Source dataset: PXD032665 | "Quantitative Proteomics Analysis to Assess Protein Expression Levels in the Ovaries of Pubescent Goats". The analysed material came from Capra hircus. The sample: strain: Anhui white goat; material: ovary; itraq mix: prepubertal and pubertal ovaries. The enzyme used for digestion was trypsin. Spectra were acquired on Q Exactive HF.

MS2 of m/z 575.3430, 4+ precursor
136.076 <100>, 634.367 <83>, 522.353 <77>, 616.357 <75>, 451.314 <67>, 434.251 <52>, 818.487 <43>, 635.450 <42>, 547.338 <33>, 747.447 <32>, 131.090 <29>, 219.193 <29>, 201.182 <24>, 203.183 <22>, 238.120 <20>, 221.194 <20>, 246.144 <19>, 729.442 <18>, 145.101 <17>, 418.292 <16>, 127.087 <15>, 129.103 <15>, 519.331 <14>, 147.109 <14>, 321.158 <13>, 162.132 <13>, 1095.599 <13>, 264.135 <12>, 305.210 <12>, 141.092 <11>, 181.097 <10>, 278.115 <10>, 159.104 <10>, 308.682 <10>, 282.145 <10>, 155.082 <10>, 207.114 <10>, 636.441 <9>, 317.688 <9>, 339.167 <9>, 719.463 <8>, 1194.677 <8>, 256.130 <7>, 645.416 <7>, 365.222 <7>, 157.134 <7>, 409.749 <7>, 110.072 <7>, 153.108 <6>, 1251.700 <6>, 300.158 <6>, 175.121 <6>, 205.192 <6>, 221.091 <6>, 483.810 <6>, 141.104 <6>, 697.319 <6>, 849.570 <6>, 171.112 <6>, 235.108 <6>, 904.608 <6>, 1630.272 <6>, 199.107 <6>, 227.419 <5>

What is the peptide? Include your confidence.
(+304.21)-ELSIAYGGVGPTTILAK(+304.21) (99%)

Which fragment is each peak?
int. GP-CO 127.087, immonium Y 136.076, int. GP 155.082, int. PT-CO 171.112, int. PT-H2O 181.097, int. PT 199.107, int. AY-CO 207.114, int. YG 221.091, int. AY 235.108, int. GPT-H2O 238.120, int. GPT 256.130, int. YGG 278.115, intact tag 305.210, b1 434.251, y1 451.314, y2 522.353, b2 547.338, b3-H2O 616.357, b3 634.367, y3 635.450, a4 719.463, b4-H2O 729.442, b4 747.447, b5 818.487, y5 849.570, b8 1095.599, b9 1194.677, b10 1251.700